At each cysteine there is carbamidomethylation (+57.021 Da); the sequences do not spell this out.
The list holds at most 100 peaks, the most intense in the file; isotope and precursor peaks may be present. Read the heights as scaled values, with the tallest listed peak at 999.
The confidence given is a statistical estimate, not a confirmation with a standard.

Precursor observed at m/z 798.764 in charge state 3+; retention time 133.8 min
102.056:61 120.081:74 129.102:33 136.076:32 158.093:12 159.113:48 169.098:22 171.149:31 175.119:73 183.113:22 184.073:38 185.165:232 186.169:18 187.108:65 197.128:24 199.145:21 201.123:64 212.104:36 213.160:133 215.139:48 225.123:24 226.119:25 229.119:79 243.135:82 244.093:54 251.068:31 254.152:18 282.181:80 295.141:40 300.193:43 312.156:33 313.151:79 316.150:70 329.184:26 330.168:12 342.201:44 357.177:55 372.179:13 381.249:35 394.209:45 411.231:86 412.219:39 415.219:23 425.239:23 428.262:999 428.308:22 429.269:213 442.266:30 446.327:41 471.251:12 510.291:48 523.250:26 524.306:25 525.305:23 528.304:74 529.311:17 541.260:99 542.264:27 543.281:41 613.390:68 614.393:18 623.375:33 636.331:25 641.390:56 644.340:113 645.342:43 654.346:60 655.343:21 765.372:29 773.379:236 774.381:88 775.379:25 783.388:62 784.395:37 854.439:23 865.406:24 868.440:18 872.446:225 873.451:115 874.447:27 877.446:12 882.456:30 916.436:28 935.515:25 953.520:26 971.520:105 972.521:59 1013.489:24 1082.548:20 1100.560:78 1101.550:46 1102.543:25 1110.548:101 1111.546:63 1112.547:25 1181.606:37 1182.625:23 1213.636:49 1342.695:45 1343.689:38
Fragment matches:
mz,ion
102.06,imm E
158.09,y1-NH3
159.11,internal SV-CO
169.10,internal SV-H2O
171.15,internal VV-CO
175.12,y1
183.11,internal IS-H2O
185.17,a2
186.17,a2 isotope
187.11,internal SV
199.15,internal VV
201.12,internal IS
212.10,internal PN
213.16,b2
215.14,internal EL-CO
225.12,internal EL-H2O
229.12,internal VE
243.14,internal EL
254.15,internal PGV
282.18,b3-H2O
295.14,internal PNT-H2O
300.19,b3
312.16,internal TVE-H2O
313.15,internal PNT
316.15,internal SVE
330.17,internal TVE
342.20,internal VEL
372.18,internal ELE
381.25,b4-H2O
411.23,y4-NH3
412.22,internal PNTV
428.26,y4
429.27,y4 isotope
510.29,b5-H2O
528.30,b5
529.31,b5 isotope
541.26,internal PNTVE
542.26,internal PNTVE isotope
543.28,y5
613.39,a6
614.39,a6 isotope
623.38,b6-H2O
641.39,b6
644.34,y6
645.34,y6 isotope
654.35,internal PNTVEL
655.34,internal PNTVEL isotope
773.38,y7
774.38,y7 isotope
775.38,y7 2nd isotope
854.44,y8-H2O
868.44,y16-H2O++
872.45,y8
873.45,y8 isotope
874.45,y8 2nd isotope
877.45,y16++
935.52,b9-H2O
953.52,b9
971.52,y9
972.52,y9 isotope
1082.55,y10-H2O
1100.56,y10
1213.64,y11
1342.70,y12
1343.69,y12 isotope
Top candidate: VISVELPNTVELEVVETDPGVR [0.99]
Formula: C105H176N26O37
Calculated mass: 2393.2690 Da
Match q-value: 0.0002
Taxon: Chlorella vulgaris

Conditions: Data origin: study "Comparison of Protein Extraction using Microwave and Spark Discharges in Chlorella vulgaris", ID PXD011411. Species of origin: Chlorella vulgaris. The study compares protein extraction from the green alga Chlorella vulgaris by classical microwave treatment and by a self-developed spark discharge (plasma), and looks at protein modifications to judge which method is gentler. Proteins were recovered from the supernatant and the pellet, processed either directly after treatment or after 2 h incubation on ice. The sample: material: whole cells; treatment: spark discharge; extract: pellet; time: directly processed. The enzyme used for digestion was trypsin. Instrument and fragmentation method: Q Exactive, HCD.